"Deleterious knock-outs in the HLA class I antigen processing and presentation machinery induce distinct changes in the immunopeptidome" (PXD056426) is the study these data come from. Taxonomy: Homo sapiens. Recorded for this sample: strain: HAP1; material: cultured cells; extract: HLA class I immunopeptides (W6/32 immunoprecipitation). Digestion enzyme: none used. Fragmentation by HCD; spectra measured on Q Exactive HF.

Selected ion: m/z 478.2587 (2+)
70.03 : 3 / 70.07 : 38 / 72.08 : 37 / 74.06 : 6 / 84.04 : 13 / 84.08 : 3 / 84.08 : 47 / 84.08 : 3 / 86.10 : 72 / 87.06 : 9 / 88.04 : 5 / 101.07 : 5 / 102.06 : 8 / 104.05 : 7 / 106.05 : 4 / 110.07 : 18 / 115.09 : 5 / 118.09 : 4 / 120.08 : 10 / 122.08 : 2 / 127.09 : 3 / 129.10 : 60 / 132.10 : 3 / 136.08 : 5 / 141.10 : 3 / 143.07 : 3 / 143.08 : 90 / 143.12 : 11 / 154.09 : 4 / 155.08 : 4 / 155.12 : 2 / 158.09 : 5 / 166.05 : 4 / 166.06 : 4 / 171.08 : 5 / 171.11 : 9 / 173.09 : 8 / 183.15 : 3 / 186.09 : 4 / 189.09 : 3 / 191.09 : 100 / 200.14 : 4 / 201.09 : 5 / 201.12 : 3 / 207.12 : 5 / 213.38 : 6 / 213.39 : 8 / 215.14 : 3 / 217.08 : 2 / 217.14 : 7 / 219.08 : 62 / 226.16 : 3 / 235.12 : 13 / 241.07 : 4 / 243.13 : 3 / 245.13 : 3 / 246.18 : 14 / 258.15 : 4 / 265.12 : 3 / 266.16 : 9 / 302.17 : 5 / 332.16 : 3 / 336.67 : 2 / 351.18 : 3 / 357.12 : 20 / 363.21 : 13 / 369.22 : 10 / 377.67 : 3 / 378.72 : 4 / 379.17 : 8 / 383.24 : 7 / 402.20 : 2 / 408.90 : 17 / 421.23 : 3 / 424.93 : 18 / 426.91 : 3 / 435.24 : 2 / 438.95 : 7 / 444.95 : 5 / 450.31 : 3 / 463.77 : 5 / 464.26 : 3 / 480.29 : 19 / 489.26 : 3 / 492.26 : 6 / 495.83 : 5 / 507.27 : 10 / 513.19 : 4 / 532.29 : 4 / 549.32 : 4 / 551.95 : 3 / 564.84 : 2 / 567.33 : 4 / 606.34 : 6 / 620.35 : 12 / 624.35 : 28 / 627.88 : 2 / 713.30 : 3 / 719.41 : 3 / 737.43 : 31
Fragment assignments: 70.07 imm P | 72.08 imm V | 84.08 imm K-NH3 | 86.10 imm L/I | 104.05 imm M | 110.07 imm H | 118.09 y1 | 143.12 LG-CO internal | 171.11 LG internal | 191.09 a2 | 207.12 PH-CO internal | 217.14 ML-CO internal | 219.08 b2 | 235.12 PH internal | 245.13 ML internal | 246.18 y2 | 258.15 LGS internal | 266.16 HK internal | 332.16 b3 | 363.21 PHK internal | 369.22 y7²⁺ | 379.17 GSPH internal | 383.24 y3 | 480.29 y4 | 549.32 y5-H2O | 567.33 y5 | 606.34 y6-H2O | 624.35 y6 | 719.41 y7-H2O | 737.43 y7
Proposed peptide: SMLGSPHKV 0.99
Modified residues: none
Mass error: +7.5 ppm
Backbone bonds with an ion: 7 of 8
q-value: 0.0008
Source protein: Phagosome assembly factor 1 (PHAF1, Q9BSU1)
Residues: 250-258
Observed mass: 954.503 Da
Order not fixed by the main ion series: S1-M2